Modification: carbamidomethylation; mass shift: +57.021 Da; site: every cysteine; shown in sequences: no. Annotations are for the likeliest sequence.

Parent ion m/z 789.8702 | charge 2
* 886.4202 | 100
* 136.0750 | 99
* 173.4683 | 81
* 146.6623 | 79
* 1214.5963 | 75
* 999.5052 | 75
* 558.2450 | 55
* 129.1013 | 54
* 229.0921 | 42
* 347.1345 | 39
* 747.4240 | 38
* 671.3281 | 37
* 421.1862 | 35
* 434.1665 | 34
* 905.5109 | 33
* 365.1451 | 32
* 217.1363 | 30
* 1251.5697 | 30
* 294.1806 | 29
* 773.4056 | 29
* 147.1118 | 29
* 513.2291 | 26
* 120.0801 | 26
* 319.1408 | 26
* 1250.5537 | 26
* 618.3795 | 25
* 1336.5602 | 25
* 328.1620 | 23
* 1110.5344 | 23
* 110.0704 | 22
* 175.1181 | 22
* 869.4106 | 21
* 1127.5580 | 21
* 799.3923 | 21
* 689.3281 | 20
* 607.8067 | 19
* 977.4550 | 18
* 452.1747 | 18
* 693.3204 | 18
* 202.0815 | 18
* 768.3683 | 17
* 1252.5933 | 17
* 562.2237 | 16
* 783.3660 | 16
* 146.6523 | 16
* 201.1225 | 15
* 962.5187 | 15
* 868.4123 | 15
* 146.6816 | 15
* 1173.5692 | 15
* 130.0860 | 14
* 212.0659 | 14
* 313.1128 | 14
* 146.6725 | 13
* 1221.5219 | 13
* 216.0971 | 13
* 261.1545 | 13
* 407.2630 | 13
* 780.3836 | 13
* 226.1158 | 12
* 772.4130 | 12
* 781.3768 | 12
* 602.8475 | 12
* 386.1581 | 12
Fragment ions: [(147.1118, "y1 +K"), (261.1545, "y2 +N"), (421.1862, "y3 +C"), (558.2450, "y4 +H"), (671.3281, "y5 +L"), (799.3923, "y6 +Q"), (886.4202, "y7 +S"), (999.5052, "y8 +L"), (1127.5580, "y9 +Q"), (1214.5963, "y10 +S"), (607.8067, "y10^2"), (689.3281, "y11^2 +Y"), (202.0815, "b2 +(carb)-GT"), (365.1451, "b3 +Y"), (452.1747, "b4 +S"), (693.3204, "b6 +QL"), (129.1013, "y1-H2O"), (130.0860, "y1-NH3"), (868.4123, "y7-H2O"), (1110.5344, "y9-NH3"), (347.1345, "b3-H2O"), (434.1665, "b4-H2O"), (562.2237, "b5-H2O"), (201.1225, "int LS"), (216.0971, "int SQ"), (110.0704, "imm(H)"), (136.0750, "imm(Y)")]
Possible identities: {"(carb)-GTYSQLSQLHCNK": "85%"}
PTMs: carbamylation on the N-terminus | Molecular formula: C65H103N21O23S | Calculated mass: 1577.7256 Da | Share of listed intensity explained: 51% | Bonds covered: 11 of 12 | Protein: GATOR complex protein NPRL3 (ROHU_017592, A0A498NFT9) | Residues: 83-95 | Protein's organism: Labeo rohita | Stretches of unproven order: G1-T2

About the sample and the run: Material from Labeo rohita was analysed. The sample was digested using trypsin. Instrument: Orbitrap Fusion, HCD.